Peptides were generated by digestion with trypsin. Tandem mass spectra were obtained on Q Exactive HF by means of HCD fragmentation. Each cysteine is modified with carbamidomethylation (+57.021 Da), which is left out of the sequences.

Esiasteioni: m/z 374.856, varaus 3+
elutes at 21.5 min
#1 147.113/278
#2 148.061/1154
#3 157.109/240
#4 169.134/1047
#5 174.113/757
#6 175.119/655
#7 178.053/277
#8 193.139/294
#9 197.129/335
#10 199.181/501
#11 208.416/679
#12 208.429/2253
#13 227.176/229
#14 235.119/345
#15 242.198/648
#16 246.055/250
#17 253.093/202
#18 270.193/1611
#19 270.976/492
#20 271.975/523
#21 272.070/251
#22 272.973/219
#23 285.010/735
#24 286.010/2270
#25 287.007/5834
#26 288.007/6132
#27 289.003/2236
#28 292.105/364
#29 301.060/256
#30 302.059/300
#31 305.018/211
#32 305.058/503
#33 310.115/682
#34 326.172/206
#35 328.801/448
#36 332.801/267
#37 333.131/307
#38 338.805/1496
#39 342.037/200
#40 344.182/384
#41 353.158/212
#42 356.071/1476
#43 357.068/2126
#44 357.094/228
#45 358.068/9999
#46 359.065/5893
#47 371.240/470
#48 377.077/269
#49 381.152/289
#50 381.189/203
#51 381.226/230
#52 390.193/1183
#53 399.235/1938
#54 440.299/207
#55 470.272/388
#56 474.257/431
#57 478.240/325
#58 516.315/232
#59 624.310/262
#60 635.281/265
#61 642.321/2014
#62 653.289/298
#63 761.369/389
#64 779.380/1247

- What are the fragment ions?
  y1+ +E: 148.061
y3+ +PV: 344.182
y6+ +GDH: 653.289
b2+ +RL: 270.193
b3+ +E: 399.235
b4+ +A: 470.272
b6+ +GD: 642.321
b7+ +H: 779.380
b7++: 390.193
y3-H2O+: 326.172
y6-H2O+: 635.281
b3-H2O+: 381.226
b6-H2O+: 624.310
b7-H2O+: 761.369
b7-H2O++: 381.189
a2+: 242.198
a3+: 371.240

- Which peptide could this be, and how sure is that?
  RLEAGDHPVE
Confidence: confident
Next best: none close